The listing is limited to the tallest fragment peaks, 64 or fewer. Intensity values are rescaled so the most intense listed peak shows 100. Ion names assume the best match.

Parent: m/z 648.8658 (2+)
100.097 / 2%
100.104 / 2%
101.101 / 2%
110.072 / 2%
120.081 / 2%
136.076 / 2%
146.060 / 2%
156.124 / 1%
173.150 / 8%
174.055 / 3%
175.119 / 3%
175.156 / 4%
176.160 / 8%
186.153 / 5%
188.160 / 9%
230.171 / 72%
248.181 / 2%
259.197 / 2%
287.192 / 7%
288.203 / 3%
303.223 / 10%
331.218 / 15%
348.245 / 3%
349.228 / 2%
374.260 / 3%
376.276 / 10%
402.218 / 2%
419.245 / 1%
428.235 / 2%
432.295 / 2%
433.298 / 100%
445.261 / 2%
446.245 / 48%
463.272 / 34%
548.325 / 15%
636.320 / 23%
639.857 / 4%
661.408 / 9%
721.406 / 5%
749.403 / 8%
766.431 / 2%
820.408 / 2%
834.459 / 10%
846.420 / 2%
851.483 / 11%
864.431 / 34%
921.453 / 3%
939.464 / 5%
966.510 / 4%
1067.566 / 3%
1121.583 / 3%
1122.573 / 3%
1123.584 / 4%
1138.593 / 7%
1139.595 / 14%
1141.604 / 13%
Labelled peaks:
376.276	y1
433.298	y2
548.325	y3
661.408	y4
851.483	y5
966.510	y6
331.218	b1
446.245	b2
636.320	b3
749.403	b4
864.431	b5
921.453	b6
834.459	y5-NH3
428.235	b2-H2O
846.420	b5-H2O
303.223	a1
721.406	a4
639.857	p-H2O(2+)
230.171	whole tag
Proposed sequence: [+229.1629]-TDW[+3.9949]LDGK[+229.1629] (good)
Molecular formula: C52[13C]8H95N11[15N]2O18 | Theoretical neutral mass: 1295.7127 Da | Mass error: +3.3 ppm | Share of listed intensity explained: 70% | Bonds covered: 6 of 6 | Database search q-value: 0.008 | Neutral mass: 1295.717 Da | Stretches of unproven order: none

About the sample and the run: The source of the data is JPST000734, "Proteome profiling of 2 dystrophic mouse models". Sample from Mus musculus. Recorded for this sample: strain: C57BL/6 background; material: tibialis anterior muscle; health: mixed: healthy and Duchenne muscular dystrophy models; time: 80 weeks of age; multiplexed genotypes: wild type, mdx, mdx52 (3 mice each); fraction: IEF fraction 27. The proteins underwent trypsin digestion. MS/MS on Q Exactive, fragmentation by HCD.